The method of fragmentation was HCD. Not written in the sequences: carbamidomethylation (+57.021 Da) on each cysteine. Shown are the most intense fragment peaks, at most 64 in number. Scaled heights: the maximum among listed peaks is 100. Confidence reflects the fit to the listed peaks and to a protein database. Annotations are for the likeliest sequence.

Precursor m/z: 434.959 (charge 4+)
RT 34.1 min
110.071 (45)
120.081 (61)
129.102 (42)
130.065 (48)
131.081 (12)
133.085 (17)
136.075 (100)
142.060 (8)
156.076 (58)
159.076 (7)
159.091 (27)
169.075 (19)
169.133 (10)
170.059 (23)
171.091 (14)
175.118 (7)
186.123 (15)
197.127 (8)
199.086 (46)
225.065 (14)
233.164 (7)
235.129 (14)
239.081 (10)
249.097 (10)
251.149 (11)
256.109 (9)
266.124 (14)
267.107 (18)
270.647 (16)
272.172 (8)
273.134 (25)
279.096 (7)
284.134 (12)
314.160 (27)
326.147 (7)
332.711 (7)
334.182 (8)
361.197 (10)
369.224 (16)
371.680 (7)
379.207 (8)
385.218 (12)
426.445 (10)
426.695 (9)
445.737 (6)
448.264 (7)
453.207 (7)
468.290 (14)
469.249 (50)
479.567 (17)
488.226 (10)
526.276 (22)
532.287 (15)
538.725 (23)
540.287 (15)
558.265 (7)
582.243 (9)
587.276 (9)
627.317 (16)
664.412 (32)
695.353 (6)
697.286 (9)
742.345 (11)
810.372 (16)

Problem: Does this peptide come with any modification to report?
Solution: Modifications to report: none.

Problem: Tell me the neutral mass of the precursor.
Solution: Computed: 1735.807 Da. Method: (m/z − 1.00728) × 4.

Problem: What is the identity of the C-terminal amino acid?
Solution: Histidine (H).

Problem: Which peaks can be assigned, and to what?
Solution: immonium H at 110.071; immonium F at 120.081; int SA-CO at 131.081; immonium Y at 136.075; y1 at 156.076; int SA at 159.076; immonium W at 159.091; int GK at 186.123; y4++ at 235.129; y2-H2O at 266.124; y2-NH3 at 267.107; y5++ at 270.647; a2 at 273.134; int YD at 279.096; y2 at 284.134; y6++ at 314.160; y7++ at 371.680; int IRD at 385.218; y8++ at 453.207; y4 at 469.249; y12+++ at 479.567; int IRDF at 532.287; y5 at 540.287; y6 at 627.317; y7 at 742.345

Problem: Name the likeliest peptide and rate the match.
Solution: {"NWIRDFYDSAGKQH": 0.99}

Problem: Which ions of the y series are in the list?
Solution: y1, y2, y4, y5, y6, y7, y8 and y12.

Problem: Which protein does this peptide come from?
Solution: Lysosomal Pro-X carboxypeptidase (PRCP, P42785), residues 483 to 496.

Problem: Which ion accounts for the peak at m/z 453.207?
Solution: The peak at m/z 453.207 is y8++: the last 8 residues (YDSAGKQH), charge 2+.